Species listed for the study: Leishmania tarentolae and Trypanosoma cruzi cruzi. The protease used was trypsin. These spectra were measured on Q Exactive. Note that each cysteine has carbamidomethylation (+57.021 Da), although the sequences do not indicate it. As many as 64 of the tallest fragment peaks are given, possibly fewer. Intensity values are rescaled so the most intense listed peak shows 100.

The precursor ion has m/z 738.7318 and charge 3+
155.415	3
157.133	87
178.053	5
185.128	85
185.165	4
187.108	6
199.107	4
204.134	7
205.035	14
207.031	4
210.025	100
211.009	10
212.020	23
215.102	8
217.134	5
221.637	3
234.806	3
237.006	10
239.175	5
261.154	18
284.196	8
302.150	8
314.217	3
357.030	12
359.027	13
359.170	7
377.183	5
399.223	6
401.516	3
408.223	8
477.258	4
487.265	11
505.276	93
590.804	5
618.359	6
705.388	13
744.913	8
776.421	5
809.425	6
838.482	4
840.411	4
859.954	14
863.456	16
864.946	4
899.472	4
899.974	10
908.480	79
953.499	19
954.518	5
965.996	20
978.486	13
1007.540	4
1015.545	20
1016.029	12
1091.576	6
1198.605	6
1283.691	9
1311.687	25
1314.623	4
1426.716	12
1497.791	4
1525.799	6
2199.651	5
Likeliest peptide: ALVDPTEQRLIDSASLPFGGK (prob. 0.99)
Formula: C98H160N26O32
Theoretical neutral mass: 2213.1692 Da
Mass error: +2.0 ppm
Explained intensity: 58%
Bonds covered: 16 of 20
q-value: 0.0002
Neutral mass: 2213.174 Da
Order not fixed by the main ion series: A1-L2, Q8-L10, G20-K21
Fragment assignments: {"204.134": "y_2 +GK", "261.154": "y_3 +G", "408.223": "y_4 +F", "505.276": "y_5 +P", "618.359": "y_6 +L", "705.388": "y_7 +S", "776.421": "y_8 +A", "863.456": "y_9 +S", "978.486": "y_10 +D", "1091.576": "y_11 +I", "744.913": "y_14^2 +QRL", "809.425": "y_15^2 +E", "859.954": "y_16^2 +T", "908.480": "y_17^2 +P", "965.996": "y_18^2 +D", "185.128": "b_2 +AL", "284.196": "b_3 +V", "399.223": "b_4 +D", "187.108": "y_2-NH3", "899.472": "y_17-H2O^2", "899.974": "y_17-NH3^2", "157.133": "a_2", "199.107": "internal PT", "215.102": "internal VD", "302.150": "internal PFG", "359.170": "internal PFGG"}